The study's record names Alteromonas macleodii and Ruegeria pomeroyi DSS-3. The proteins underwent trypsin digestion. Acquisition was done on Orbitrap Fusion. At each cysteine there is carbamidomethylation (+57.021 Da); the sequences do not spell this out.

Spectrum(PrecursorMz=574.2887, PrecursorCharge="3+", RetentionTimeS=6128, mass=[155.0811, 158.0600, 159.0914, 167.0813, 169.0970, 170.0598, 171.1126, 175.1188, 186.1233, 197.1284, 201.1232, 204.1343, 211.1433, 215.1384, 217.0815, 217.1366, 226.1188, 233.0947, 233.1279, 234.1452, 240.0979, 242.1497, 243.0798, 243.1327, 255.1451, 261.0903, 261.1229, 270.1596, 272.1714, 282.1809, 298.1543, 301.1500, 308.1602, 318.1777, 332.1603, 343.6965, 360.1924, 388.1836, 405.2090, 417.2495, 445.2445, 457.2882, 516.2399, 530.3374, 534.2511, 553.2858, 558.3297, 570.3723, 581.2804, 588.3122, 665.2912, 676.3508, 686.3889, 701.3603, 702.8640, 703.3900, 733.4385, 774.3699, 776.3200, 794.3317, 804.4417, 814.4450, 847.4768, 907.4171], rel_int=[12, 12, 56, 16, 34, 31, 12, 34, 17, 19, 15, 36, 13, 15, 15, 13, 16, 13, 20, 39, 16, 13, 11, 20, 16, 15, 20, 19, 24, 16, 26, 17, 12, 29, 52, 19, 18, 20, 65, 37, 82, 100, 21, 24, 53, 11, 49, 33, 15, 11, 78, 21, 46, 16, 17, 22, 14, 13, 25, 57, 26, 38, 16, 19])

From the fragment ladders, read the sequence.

Precursor: m/z 574.2887; charge: 3+; neutral mass: 1719.844 Da.

y ions read from the C-terminal end; the starting point is water plus a proton (19.018):
y2 204.1343: +185.1165 = a gap that could be G + K
y3 318.1777: +114.0434 = N
y4 405.2090: +87.0313 = S
y5 534.2511: +129.0421 = E
y6 665.2912: +131.0401 = M
y7 794.3317: +129.0405 = E
y8 907.4171: +113.0854 = L/I
MH+ minus the last y ion: 813.43 = a gap (residues unknown)

b series, N-terminal residue first, counted from a proton (1.007):
b2 211.1433: +210.1360 = a gap that could be L/I + P
b3 282.1809: +71.0376 = A
b4 445.2445: +163.0636 = Y
b5 558.3297: +113.0852 = L/I
b6 686.3889: +128.0592 = Q
b7 814.4450: +128.0561 = Q

Sequence with mass gaps: [gap 210.1360]AYLQQLEMESN[gap 185.1165]. Each L may be isoleucine.

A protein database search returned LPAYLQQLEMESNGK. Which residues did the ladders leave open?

LP accounts for the 210.1360 gap (calc. 210.137).
GK accounts for the 185.1165 gap (calc. 185.116).
Its calculated mass is 1719.850 Da, and the precursor gives 1719.844.

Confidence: very high, 98%
Explained peaks: y2-H2O = 186.1233, y2 = 204.1343, b2 = 211.1433, b3 = 282.1809, y3-NH3 = 301.1500, y3 = 318.1777, int PAY = 332.1603, y4-NH3 = 388.1836, y4 = 405.2090, a4 = 417.2495, b4 = 445.2445, y5-H2O = 516.2399, y5 = 534.2511, b5 = 558.3297, y6 = 665.2912, b6 = 686.3889, int PAYLQQ = 701.3603, y7-H2O = 776.3200, y7 = 794.3317, b7 = 814.4450, y8 = 907.4171
Another precursor seems to contribute: APGAFAHPTVTEVHPYVMLNYLGKPR, charge 5, m/z 573.90; its peaks: b2 = 169.0970, y1 = 175.1188, b3 = 226.1188, y2 = 272.1714, y4 = 457.2882, y5 = 570.3723, y6 = 733.4385, y7 = 847.4768